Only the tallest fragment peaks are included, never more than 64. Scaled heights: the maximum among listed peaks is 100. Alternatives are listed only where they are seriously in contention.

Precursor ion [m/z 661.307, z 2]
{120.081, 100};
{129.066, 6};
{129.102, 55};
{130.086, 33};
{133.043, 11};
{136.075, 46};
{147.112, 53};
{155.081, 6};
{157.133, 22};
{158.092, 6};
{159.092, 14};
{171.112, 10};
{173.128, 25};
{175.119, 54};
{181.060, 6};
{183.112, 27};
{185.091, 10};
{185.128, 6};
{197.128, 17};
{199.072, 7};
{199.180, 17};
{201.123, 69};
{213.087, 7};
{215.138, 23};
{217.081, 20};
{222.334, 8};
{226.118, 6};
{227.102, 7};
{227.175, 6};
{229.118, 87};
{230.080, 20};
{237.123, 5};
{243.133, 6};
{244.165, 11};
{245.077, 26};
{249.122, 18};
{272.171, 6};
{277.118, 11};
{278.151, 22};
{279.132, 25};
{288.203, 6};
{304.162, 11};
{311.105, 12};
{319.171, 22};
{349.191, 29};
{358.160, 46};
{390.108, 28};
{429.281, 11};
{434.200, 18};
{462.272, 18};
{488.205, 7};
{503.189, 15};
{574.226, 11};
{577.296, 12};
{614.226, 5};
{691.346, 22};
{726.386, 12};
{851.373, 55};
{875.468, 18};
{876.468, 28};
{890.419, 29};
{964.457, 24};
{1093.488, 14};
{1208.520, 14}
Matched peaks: 147.112 (y1 +K) | 278.151 (y2 +M) | 349.191 (y3 +A) | 462.272 (y4 +I) | 577.296 (y5 +D) | 691.346 (y6 +N) | 851.373 (y7 +C[Carbamidomethyl]) | 964.457 (y8 +L) | 1093.488 (y9 +E) | 1208.520 (y10 +D) | 229.118 (b2 +LD) | 358.160 (b3 +E) | 129.102 (y1-H2O) | 130.086 (y1-NH3) | 201.123 (a2) | 390.108 (C[Carbamidomethyl]ND internal) | 503.189 (LC[Carbamidomethyl]ND internal) | 133.043 (C(cam) immonium)
Rank 1: LDELC[Carbamidomethyl]NDIAMK, probability 99%
Modified residues: carbamidomethylation on C5 | Calculated monoisotopic mass: 1320.6054 Da | Matched intensity: 44% | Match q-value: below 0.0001 | Protein match: Bromodomain-containing protein 8 (Brd8, Q8R3B7) | Residues: 138-148 | Order not fixed by the main ion series: none

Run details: Material from Mus musculus was analysed. Recorded for this sample: material: male germ cells; time: round spermatids; fraction: fraction 1. Protein cleavage by trypsin. Mass spectrometer: Q Exactive HF. Fragmentation method: HCD.